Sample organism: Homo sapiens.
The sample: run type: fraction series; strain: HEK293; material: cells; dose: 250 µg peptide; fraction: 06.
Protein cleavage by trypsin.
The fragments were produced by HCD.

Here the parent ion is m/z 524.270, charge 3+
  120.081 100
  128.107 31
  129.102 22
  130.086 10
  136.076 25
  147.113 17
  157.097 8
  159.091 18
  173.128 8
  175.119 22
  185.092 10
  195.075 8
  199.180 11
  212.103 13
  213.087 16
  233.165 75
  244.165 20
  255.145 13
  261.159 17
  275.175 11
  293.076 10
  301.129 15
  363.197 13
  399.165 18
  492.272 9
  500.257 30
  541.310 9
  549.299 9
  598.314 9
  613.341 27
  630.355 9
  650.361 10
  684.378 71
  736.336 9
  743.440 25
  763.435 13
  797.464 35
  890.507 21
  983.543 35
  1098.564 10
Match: FIN(+0.98)PDWIALHTSR
Match probability: 0.98
Other candidates: none close
Modifications: deamidation on N3 | Formula: C73H107N19O20 | Calculated monoisotopic mass: 1569.7940 Da | Explained intensity: 61% | Bond coverage: 10 of 12 | Protein's organism: Homo sapiens
Peak assignments: {"120.081": "immonium F", "159.091": "immonium W", "175.119": "y(1)", "185.092": "internal N(+0.98)P-CO", "213.087": "internal N(+0.98)P", "233.165": "a(2)", "261.159": "b(2)", "363.197": "y(3)", "399.165": "internal PDW", "492.272": "y(8) 2+", "500.257": "y(4)", "598.314": "y(10) 2+", "613.341": "y(5)", "684.378": "y(6)", "797.464": "y(7)", "983.543": "y(8)", "1098.564": "y(9)"}